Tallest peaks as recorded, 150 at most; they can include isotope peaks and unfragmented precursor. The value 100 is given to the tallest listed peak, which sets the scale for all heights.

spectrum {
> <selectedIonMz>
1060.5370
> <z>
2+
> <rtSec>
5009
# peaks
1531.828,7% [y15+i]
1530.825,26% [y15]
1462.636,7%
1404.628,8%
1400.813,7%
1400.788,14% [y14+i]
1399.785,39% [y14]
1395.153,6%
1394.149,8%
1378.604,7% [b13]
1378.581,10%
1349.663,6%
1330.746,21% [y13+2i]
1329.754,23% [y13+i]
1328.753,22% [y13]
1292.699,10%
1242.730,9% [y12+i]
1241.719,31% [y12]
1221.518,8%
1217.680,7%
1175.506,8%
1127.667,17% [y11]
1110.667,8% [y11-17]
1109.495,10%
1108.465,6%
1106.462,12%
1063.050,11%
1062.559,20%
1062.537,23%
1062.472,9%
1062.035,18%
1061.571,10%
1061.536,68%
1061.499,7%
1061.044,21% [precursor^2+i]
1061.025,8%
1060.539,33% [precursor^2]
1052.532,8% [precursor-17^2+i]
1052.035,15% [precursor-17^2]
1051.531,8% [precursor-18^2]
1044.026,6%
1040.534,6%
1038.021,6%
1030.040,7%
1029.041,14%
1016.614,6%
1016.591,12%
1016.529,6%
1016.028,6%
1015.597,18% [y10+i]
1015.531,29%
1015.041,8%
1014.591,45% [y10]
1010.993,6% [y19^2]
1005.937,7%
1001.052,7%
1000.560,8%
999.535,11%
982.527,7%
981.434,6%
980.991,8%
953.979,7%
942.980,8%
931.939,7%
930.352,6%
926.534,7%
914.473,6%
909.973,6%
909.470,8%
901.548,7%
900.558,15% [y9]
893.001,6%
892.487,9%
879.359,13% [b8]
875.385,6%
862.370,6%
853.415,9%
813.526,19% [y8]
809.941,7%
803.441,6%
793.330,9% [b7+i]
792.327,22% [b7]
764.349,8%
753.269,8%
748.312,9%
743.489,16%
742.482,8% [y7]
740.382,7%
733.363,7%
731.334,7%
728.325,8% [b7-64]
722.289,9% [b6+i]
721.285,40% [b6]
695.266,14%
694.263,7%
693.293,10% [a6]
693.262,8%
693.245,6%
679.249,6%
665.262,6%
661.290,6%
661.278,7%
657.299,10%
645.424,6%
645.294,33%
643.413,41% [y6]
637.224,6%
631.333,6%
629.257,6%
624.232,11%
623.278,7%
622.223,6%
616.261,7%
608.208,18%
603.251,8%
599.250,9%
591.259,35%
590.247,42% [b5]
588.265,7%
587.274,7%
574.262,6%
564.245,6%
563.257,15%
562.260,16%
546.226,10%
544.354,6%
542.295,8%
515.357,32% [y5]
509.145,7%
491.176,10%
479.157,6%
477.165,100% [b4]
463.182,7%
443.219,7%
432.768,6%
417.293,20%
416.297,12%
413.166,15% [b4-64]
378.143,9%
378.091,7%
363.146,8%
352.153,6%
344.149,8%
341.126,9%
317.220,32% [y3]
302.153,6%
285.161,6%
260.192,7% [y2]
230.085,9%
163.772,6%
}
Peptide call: VM[Oxidation]DDIMASNLNSAVQVVGLK [0.99]
PTMs: oxidation on M2 | Molecular formula: C89H154N24O31S2 | Monoisotopic mass: 2119.0653 Da | Backbone bonds with an ion: 15 of 19 | Protein's organism: Homo sapiens | Precursor neutral mass: 2119.059 Da | Residues the ladder does not order: M2-D4, L19-K20

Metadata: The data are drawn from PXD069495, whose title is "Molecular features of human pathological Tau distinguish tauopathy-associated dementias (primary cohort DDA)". Sample origin: Homo sapiens. Pathological Tau was isolated from post-mortem brains of people with different tauopathies (Alzheimer disease, familial AD, chronic traumatic encephalopathy, corticobasal degeneration, Pick's disease, progressive supranuclear palsy, dementia with Lewy bodies) and healthy controls to map disease-specific post-translational modifications. This subset holds data-dependent acquisition runs of sarkosyl-insoluble Tau fractions from Alzheimer disease and chronic traumatic encephalopathy cases. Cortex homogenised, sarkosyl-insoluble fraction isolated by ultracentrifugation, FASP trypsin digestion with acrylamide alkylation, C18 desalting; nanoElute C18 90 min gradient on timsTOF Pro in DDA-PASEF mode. Sample conditions: material: cerebral cortex; clinical group: chronic traumatic encephalopathy; extract: sarkosyl-insoluble fraction. Digestion: trypsin. Source instrument: timsTOF Pro.